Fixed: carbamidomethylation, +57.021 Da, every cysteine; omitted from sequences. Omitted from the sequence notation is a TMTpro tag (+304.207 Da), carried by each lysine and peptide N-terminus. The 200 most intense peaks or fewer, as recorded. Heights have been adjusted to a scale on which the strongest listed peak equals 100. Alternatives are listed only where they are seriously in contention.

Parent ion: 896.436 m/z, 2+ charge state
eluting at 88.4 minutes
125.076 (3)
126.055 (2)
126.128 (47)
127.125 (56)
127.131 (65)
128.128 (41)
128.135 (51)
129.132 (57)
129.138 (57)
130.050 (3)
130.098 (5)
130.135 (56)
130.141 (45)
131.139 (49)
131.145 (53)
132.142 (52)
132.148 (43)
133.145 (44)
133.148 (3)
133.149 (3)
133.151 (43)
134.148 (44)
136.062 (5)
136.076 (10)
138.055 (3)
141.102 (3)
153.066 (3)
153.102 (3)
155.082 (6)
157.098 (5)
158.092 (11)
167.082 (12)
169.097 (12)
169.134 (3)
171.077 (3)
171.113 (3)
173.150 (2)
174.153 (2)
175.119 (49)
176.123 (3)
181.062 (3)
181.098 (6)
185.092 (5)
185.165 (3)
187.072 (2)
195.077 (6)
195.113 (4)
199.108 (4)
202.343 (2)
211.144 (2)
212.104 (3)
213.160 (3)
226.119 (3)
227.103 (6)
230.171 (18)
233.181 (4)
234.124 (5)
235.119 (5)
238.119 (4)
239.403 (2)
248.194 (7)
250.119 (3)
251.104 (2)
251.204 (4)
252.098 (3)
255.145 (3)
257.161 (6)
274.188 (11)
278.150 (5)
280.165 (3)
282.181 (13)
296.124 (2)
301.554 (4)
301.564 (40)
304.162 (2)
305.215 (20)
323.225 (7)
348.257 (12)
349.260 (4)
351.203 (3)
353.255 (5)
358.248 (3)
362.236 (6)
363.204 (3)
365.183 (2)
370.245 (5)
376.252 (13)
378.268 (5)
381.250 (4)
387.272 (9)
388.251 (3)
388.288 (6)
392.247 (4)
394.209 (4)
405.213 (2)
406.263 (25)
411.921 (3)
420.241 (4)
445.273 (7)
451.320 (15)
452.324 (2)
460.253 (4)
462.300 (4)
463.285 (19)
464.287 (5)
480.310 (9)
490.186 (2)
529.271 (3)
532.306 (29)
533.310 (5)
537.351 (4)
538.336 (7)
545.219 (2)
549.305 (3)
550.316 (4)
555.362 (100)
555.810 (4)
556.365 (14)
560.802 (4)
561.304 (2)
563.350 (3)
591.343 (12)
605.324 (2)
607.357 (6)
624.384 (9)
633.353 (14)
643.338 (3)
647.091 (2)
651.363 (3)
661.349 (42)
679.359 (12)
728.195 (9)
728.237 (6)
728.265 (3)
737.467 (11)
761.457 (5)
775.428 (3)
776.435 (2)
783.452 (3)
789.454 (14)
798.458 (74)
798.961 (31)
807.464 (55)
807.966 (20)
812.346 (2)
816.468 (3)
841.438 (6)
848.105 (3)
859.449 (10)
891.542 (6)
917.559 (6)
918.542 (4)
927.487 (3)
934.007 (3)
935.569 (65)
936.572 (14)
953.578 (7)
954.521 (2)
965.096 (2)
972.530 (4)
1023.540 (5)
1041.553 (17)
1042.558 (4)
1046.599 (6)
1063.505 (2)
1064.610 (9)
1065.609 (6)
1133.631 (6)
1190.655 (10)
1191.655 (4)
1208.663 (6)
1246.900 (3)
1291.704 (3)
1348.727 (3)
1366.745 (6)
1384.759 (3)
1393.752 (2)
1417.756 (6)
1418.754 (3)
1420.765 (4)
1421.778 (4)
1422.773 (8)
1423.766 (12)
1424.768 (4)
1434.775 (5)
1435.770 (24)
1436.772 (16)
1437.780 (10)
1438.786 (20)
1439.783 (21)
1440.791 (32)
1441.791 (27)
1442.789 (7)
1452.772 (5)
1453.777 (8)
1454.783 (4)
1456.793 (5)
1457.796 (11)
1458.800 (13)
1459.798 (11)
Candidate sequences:
* TGS[+79.9663]EPTLS[+79.9663]PALVR	high
PTMs: phosphorylation on S3 and phosphorylation on S8; Calculated monoisotopic mass: 1790.8541 Da; Intensity explained: 55%; From protein: Breast cancer anti-estrogen resistance protein 3 homolog (Bcar3, Q9QZK2); Protein positions: 363-375; Order taken from the database: S3-S8, P9-A10
Annotated peaks: reporter (126.13) | reporter (127.13) | reporter (127.13) | reporter (128.13) | reporter (128.14) | reporter (129.13) | reporter (129.14) | reporter (130.14) | reporter (130.14) | reporter (131.14) | reporter (131.15) | reporter (132.14) | reporter (132.15) | reporter (133.15) | reporter (133.15) | reporter (133.15) | reporter (133.15) | reporter (134.15) | y1-17 (158.09) | y1 (175.12) | y1 isotope (176.12) | y2-17 (257.16) | y2 (274.19) | internal PAL (282.18) | whole tag (305.22) | y3-17 (370.25) | a1 (378.27) | internal PALV (381.25) | y3 (387.27) | b1 (406.26) | b2-18 (445.27) | b2 (463.29) | b2 isotope (464.29) | b3-98 (532.31) | b3-98 isotope (533.31) | y5-17 (538.34) | y5 (555.36) | y5 isotope (556.37) | y6-98 (624.38) | b4-98 (661.35) | y7-98 (737.47) | b6-98 (859.45) | y9-98 (935.57) | y9-98 isotope (936.57) | b7-98 (972.53) | y10-98 (1064.61) | y10-98 isotope (1065.61)

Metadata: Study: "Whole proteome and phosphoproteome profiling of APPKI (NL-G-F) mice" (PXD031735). Derived from Mus musculus. Conditions of this sample: material: brain. Enzymatic digestion was performed using trypsin. For these measurements the instrument was Q Exactive HF and fragmentation was done by HCD.